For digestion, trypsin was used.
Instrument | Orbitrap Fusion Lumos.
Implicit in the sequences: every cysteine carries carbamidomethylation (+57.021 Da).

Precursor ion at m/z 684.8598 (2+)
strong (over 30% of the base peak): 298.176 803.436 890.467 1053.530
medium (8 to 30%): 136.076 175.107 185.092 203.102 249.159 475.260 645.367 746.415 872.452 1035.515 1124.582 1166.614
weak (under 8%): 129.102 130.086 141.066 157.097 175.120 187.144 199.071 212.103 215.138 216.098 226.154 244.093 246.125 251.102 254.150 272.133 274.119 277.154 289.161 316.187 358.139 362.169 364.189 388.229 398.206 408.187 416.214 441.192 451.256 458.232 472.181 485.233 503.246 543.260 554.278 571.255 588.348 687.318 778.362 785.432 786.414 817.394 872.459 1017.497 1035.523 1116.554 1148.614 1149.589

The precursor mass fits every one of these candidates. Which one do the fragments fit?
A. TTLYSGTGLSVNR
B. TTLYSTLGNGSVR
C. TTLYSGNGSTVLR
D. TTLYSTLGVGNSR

A: TTLYSGTGLSVNR. Looking at matched b and y ions, we get 13 for A, 7 for B, 8 for C and 7 for D.

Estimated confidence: 99%
Marked peaks: 136.076 = Imm-Y; 175.107 = a2; 175.120 = y1; 185.092 = b2-H2O; 187.144 = TL-CO internal; 203.102 = b2; 215.138 = TL internal; 216.098 = GTG internal; 249.159 = LY-CO internal; 251.102 = YS internal; 272.133 = y2-NH3; 277.154 = LY internal; 289.161 = y2; 298.176 = b3-H2O; 316.187 = b3; 364.189 = LYS internal; 388.229 = y3; 458.232 = y4-NH3; 475.260 = y4; 588.348 = y5; 645.367 = y6; 746.415 = y7; 785.432 = y8-H2O; 786.414 = y8-NH3; 803.436 = y8; 872.459 = y9-H2O; 890.467 = y9; 1035.523 = y10-H2O; 1053.530 = y10; 1148.614 = y11-H2O; 1149.589 = y11-NH3; 1166.614 = y11